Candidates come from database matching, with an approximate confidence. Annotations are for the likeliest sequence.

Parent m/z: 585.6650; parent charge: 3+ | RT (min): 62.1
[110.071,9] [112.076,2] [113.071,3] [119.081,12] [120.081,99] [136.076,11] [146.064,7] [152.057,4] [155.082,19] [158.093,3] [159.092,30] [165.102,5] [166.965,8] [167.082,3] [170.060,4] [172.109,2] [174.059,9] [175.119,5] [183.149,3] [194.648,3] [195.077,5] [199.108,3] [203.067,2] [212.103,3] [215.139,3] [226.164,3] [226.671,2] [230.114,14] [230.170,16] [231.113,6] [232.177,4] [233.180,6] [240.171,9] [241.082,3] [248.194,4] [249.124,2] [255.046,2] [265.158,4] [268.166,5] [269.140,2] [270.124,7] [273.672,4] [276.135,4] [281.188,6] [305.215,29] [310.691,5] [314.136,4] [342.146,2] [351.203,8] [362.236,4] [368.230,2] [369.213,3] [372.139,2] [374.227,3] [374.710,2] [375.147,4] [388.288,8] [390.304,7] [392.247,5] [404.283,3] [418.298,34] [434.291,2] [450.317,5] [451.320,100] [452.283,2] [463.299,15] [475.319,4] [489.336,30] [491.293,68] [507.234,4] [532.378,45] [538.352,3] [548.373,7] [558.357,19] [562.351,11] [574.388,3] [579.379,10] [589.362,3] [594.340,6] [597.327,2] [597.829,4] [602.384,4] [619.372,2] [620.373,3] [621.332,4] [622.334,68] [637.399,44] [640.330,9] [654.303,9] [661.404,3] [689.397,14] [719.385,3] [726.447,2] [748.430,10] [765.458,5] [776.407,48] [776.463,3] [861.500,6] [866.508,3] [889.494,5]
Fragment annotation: 159.092 -> W immonium, 226.164 -> y1^2, 268.166 -> int PGI, 305.215 -> intact tag, 310.691 -> y2-NH3^2, 369.213 -> int PGIT, 434.291 -> y1-NH3, 451.320 -> y1, 463.299 -> a1, 491.293 -> b1, 594.340 -> a2, 620.373 -> y2-NH3, 622.334 -> b2, 637.399 -> y2, 719.385 -> b3, 748.430 -> y3-NH3, 765.458 -> y3, 776.407 -> b4, 861.500 -> a5, 866.508 -> y4, 889.494 -> b5
Candidate sequences:
- (tmtpro)-WMPGITQWK(tmtpro)	almost certain
Error: -5.9 ppm | Explained intensity: 43% | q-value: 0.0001 | From protein: RNA cytosine C(5)-methyltransferase NSUN2 (NSUN2, Q08J23) | Protein positions: 357-365 | Protein's organism: Homo sapiens

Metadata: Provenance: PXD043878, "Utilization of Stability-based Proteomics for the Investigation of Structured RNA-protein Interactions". Taxonomy: Homo sapiens. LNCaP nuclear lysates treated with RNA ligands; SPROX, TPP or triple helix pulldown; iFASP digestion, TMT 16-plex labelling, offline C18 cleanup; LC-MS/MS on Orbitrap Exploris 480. Experimental condition: strain: LNCaP; material: nuclear lysate. Proteins were subjected to digestion with trypsin. Instrument and fragmentation method: Orbitrap Exploris 480, HCD.